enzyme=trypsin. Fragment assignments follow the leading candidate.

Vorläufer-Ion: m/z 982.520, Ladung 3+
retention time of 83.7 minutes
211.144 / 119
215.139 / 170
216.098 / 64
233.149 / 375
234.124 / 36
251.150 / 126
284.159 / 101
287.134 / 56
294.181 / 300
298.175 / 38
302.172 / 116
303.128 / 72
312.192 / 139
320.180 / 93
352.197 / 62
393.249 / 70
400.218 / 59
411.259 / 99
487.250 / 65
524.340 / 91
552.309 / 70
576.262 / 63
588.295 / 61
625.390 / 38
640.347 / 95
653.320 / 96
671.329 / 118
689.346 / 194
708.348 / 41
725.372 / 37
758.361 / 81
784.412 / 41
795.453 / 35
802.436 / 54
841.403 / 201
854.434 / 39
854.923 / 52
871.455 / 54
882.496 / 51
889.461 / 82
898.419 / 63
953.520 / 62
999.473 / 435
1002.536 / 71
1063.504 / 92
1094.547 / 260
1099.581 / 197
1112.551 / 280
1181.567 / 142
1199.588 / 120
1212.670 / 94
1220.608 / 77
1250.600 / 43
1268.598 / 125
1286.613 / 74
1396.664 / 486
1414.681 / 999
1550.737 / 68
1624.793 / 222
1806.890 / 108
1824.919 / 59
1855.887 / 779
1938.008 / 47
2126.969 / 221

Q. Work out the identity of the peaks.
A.
mz,ion
1414.68,b14
1396.66,b14-H2O
999.47,b10
233.15,y2
294.18,internal PIT-H2O
1112.55,b11
1094.55,b11-H2O
1624.79,b16
841.40,b8
215.14,y2-H2O
1181.57,b12-H2O
312.19,internal PIT
251.15,b2
1268.60,b13-H2O
1199.59,b12
211.14,internal PI
302.17,y3-H2O
1806.89,b18-H2O
411.26,internal PITV
320.18,y3
524.34,internal PITVL
889.46,y9-H2O
1286.61,b13
303.13,internal SSQ
552.31,b5
216.10,internal SQ
898.42,b9
352.20,b3
400.22,internal SAQI
1824.92,b18
287.13,internal SAQ
854.92,b17-NH3^2
1938.01,b19
854.43,b17-H2O^2
625.39,internal PITVLT

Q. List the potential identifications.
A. IHTLSSSDGTLSSQPITVLTTSSAQISTL (prob. 99%)